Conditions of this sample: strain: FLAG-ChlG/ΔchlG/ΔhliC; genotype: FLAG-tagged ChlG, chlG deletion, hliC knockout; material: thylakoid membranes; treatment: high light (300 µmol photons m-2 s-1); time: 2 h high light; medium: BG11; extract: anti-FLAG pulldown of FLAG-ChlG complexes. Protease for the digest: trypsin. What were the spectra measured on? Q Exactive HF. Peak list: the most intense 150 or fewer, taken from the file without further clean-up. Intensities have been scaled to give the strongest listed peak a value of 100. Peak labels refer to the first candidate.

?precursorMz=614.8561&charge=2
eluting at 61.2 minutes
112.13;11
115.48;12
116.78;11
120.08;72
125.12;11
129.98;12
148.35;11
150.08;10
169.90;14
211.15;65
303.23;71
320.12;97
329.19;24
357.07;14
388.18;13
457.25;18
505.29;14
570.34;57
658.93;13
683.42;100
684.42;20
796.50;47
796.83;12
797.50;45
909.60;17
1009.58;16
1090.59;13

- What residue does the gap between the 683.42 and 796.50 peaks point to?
  The residue matching the gap of 113.08 is leucine or isoleucine (L/I), residue mass 113.08.

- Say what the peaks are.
  329.19 is y3+, 457.25 is y4+, 570.34 is y5+, 683.42 is y6+, 796.50 is y7+, 909.60 is y8+, 320.12 is b3+, 120.08 is imm F, 684.42 is y6+ 13C, 797.50 is y7+ 13C

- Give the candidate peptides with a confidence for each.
  FGDLLLLQGPR, probability 0.99

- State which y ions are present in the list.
  y3, y4, y5, y6, y7 and y8.

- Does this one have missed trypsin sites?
  Count: 0.

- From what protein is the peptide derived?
  Uncharacterized transporter sll0640 (sll0640, P72958), residues 378 to 388.

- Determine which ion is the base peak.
  The signal at m/z 683.42 is annotated y6+: the last 6 residues (LLQGPR), charge 1+.